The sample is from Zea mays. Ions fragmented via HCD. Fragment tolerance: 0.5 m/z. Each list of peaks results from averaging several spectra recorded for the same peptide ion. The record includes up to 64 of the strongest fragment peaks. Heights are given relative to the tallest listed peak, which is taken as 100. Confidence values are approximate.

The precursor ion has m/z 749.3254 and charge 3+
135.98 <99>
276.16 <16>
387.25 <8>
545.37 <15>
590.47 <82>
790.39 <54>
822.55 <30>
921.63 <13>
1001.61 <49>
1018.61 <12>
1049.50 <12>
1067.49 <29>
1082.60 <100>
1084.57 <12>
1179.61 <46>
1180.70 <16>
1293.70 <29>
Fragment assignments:
135.98  imm(Y)
276.16  y2-H2O
545.37  y4
590.47  y9++
790.39  b7
822.55  y6
1018.61  y17++
1049.50  b10-H2O
1067.49  b10
1082.60  y8
1179.61  y9
1180.70  y9 isotope
1293.70  y11
Proposed peptide: PLMAC[+57.0215]C[+57.0215]GYGGPPYNYNHFK
Certainty: very likely, 90%
Alternatives: none close
Elemental formula: C101H140N26O27S3 | Theoretical neutral mass: 2244.9543 Da | Backbone bonds with an ion: 7 of 18 | Order not shown by the fragments: P1-L2, M3-G7, P12-Y13, N14-Y15, N16-K19